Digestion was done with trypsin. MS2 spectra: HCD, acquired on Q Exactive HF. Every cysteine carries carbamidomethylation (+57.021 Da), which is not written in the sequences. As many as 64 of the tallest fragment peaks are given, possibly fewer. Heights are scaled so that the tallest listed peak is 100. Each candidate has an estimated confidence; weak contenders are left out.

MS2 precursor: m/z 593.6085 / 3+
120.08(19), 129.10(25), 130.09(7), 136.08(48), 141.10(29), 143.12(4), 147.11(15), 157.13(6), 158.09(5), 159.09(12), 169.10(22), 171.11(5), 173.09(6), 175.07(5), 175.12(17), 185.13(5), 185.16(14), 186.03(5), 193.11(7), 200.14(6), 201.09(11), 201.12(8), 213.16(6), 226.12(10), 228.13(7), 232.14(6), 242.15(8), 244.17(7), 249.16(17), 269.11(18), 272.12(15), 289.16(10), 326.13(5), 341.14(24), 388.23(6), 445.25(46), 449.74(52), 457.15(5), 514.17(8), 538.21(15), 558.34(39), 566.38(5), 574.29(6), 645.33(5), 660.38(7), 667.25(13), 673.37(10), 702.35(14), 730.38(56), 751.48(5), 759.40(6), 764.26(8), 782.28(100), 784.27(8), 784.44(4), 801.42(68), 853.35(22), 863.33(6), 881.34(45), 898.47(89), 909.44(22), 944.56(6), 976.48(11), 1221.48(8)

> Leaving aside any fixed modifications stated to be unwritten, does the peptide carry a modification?
No reportable modification.

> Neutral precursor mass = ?
(m/z − 1.00728) × 3 = 1777.804 Da.

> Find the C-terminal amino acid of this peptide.
Arginine [R].

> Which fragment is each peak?
m/z 175.12: y1 +R
m/z 232.14: y2 +G
m/z 289.16: y3 +G
m/z 388.23: y4 +V
m/z 445.25: y5 +G
m/z 558.34: y6 +I
m/z 673.37: y7 +D
m/z 730.38: y8 +G
m/z 801.42: y9 +A
m/z 898.47: y10 +P
m/z 449.74: y10++
m/z 269.11: b2 +HM
m/z 326.13: b3 +G
m/z 538.21: b5 +PD
m/z 667.25: b6 +E
m/z 782.28: b7 +D
m/z 881.34: b8 +V
m/z 1221.48: b12
m/z 158.09: y1-NH3
m/z 764.26: b7-H2O
m/z 863.33: b8-H2O
m/z 853.35: a8
m/z 141.10: internal-PA-CO
m/z 143.12: internal-IG-CO
m/z 169.10: internal-PA
m/z 171.11: internal-IG
m/z 226.12: internal-PAG
m/z 341.14: internal-PAGD
m/z 457.15: internal-PDED

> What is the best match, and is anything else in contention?
HMGPDEDVPAGDIGVGGR
How sure: 99%

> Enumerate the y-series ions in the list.
y1, y2, y3, y4, y5, y6, y7, y8, y9 and y10.

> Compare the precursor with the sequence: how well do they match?
The m/z should be 593.6091 in theory, so the error is -0.9 ppm.

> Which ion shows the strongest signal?
At m/z 782.28 the ion is b7, which denotes the first 7 residues (HMGPDED), charge 1+.